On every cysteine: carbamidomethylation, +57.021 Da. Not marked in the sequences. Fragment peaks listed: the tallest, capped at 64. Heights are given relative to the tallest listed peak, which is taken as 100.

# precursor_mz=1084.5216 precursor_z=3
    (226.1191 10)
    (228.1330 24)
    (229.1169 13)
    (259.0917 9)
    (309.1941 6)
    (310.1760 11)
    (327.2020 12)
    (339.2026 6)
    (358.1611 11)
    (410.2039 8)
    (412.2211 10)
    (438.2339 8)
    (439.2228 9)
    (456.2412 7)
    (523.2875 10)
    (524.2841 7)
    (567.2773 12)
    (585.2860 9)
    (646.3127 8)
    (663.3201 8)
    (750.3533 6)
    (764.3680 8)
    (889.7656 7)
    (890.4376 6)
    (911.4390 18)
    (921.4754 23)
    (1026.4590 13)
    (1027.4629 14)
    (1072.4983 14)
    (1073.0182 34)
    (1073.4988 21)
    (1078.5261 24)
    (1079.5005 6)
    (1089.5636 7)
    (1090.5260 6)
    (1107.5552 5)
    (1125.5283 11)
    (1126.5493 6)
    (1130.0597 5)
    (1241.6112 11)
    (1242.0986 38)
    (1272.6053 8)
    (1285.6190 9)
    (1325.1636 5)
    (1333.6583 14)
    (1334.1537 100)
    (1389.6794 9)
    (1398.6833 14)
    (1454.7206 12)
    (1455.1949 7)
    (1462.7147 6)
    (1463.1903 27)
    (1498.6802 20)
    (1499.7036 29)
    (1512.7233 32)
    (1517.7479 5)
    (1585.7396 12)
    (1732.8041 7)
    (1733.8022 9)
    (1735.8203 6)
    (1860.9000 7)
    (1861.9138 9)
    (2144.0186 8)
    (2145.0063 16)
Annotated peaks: 663.3201 = y(5); 764.3680 = y(6); 911.4390 = y(7); 1026.4590 = y(8); 1125.5283 = y(9); 1272.6053 = y(10); 1498.6802 = y(12); 1585.7396 = y(13); 1732.8041 = y(14); 1860.9000 = y(15); 2144.0186 = y(18); 1072.4983 = y(18)++; 1242.0986 = y(21)++; 1285.6190 = y(22)++; 1334.1537 = y(23)++; 1398.6833 = y(24)++; 1463.1903 = y(25)++; 1512.7233 = y(26)++; 228.1330 = b(2); 327.2020 = b(3); 456.2412 = b(4); 585.2860 = b(5); 1389.6794 = y(24)-H2O++; 309.1941 = b(3)-H2O; 310.1760 = b(3)-NH3; 438.2339 = b(4)-H2O; 439.2228 = b(4)-NH3; 567.2773 = b(5)-H2O; 1090.5260 = b(10)-H2O; 1735.8203 = b(16)-H2O; 1078.5261 = precursor-H2O+++; 229.1169 = internal VE; 259.0917 = internal EE; 358.1611 = internal VEE; 412.2211 = internal PADK; 1027.4629 = y(8) isotope; 1733.8022 = y(14) isotope; 1861.9138 = y(15) isotope; 2145.0063 = y(18) isotope
Leading candidate: QVVEEPSPQ[+0.9840]LPADKFSPEFVDFTSQCLR
Probability correct: 0.25
Measured neutral mass: 3250.543 Da

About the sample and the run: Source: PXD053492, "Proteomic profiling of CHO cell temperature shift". Sample source (organism): Cricetulus griseus. Experimental condition: strain: CHO-K1 (monoclonal antibody producing); material: cells; medium: SFM-II; treatment: temperature shift to 31 °C. Digest: trypsin. Acquisition details: instrument Orbitrap Eclipse, fragmentation HCD.